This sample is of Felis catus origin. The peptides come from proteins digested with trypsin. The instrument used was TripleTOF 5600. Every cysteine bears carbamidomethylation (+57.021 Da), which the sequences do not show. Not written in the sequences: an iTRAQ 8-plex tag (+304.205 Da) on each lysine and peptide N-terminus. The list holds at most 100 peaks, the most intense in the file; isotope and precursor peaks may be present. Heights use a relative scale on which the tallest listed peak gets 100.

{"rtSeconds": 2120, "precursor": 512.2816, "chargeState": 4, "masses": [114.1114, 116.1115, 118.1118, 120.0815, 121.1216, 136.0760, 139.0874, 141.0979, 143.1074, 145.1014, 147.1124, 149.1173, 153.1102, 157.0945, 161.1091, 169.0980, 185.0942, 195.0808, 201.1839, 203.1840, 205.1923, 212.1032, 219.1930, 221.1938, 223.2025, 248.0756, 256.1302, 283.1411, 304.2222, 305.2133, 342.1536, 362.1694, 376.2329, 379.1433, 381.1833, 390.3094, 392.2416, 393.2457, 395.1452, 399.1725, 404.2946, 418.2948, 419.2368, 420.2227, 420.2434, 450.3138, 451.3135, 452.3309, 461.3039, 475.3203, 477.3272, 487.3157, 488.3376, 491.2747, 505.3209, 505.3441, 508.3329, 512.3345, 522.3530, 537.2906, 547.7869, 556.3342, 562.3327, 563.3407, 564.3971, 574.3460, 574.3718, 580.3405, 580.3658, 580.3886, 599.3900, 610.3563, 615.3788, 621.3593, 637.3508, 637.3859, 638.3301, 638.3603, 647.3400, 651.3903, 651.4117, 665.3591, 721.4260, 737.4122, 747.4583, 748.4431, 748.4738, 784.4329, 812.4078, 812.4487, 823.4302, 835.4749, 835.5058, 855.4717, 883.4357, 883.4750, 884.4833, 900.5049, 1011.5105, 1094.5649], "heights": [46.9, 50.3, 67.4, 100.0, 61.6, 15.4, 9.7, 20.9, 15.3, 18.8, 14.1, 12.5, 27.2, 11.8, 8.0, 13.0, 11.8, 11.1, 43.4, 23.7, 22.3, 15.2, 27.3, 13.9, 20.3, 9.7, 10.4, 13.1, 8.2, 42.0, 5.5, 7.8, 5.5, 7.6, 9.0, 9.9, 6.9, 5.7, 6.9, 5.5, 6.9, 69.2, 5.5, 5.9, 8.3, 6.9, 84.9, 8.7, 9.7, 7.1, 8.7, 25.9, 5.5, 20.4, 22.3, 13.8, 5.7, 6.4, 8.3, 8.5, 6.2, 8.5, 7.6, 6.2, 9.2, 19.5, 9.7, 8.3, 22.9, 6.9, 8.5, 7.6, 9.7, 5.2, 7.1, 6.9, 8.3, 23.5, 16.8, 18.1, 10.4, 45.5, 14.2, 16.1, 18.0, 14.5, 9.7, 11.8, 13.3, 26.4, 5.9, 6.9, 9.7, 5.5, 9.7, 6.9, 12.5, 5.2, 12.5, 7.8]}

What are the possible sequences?
LSCFAQTVSPAEK
Match confidence: confident
Runners-up: none found

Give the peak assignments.
- reporter ion, 114.11
- reporter ion, 116.11
- reporter ion, 118.11
- reporter ion, 121.12
- b1, 418.29
- y1, 451.31
- a2, 477.33
- b2-H2O, 487.32
- b2, 505.32
- y2, 580.37
- a3, 637.35
- b3-H2O, 647.34
- y3, 651.39
- b3, 665.36
- y4, 748.44
- b4, 812.41
- y5, 835.47
- b5, 883.48
- b6, 1011.51
- b7-H2O, 1094.56

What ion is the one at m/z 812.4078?
The signal at m/z 812.4078 corresponds to b4, namely the first 4 residues (LSCF), charge 1+.

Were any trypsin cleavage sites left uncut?
None.

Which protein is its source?
Fascin (FSCN1, A0ABI7WIB7), residues 119 to 131.

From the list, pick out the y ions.
y1, y2, y3, y4 and y5.